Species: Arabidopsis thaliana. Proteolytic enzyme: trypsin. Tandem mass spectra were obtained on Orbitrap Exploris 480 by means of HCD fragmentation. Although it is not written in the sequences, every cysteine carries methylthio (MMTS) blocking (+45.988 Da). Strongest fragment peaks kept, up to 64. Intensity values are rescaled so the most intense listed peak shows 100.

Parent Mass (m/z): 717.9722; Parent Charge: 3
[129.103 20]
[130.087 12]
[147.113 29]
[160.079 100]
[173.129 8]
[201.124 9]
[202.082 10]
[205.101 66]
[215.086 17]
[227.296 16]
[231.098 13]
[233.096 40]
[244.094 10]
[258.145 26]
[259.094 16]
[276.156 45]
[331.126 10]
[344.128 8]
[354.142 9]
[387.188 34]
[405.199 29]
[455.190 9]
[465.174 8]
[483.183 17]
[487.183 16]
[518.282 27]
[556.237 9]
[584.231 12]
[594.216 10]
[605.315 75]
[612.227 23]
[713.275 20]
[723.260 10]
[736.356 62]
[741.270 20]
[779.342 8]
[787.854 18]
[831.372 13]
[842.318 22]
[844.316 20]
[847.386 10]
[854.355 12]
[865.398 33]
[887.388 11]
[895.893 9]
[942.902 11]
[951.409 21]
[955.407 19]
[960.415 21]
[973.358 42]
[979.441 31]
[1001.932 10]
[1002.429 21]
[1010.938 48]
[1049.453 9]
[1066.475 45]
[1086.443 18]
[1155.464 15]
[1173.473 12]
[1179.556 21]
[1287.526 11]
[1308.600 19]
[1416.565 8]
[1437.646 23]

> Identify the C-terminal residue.
Lysine [K].

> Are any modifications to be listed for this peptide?
Modifications to report: none.

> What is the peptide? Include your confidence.
MTEESHEELSNEMSLEEK [confident]

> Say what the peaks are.
y1-18	129.103
y1-17	130.087
y1	147.113
int LS-28	173.129
int LS	201.124
int SN	202.082
a2	205.101
b2-18	215.086
int TE	231.098
b2	233.096
int NE	244.094
y2-18	258.145
int EE	259.094
y2	276.156
int SNE	331.126
b3-18	344.128
int ESH	354.142
y3-18	387.188
y3	405.199
int EESH	483.183
b8^2	487.183
y4	518.282
y5	605.315
y6	736.356
y13-17^2	779.342
y13^2	787.854
y14^2	831.372
b7	844.316
y7-18	847.386
y7	865.398
y15^2	895.893
y16-18^2	951.409
y16^2	960.415
b8	973.358
y8	979.441
y17-18^2	1001.932
y17-17^2	1002.429
y17^2	1010.938
y9-17	1049.453
y9	1066.475
b9	1086.443
b10-18	1155.464
b10	1173.473
y10	1179.556
b11	1287.526
y11	1308.600
b12	1416.565
y12	1437.646

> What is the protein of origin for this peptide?
Pathogenesis-related homeodomain protein (PRH, P48785), residues 709 to 726; it is shared, with other genes numbering 3.

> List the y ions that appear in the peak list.
y1, y2, y3, y4, y5, y6, y7, y8, y9, y10, y11, y12, y13, y14, y15, y16 and y17.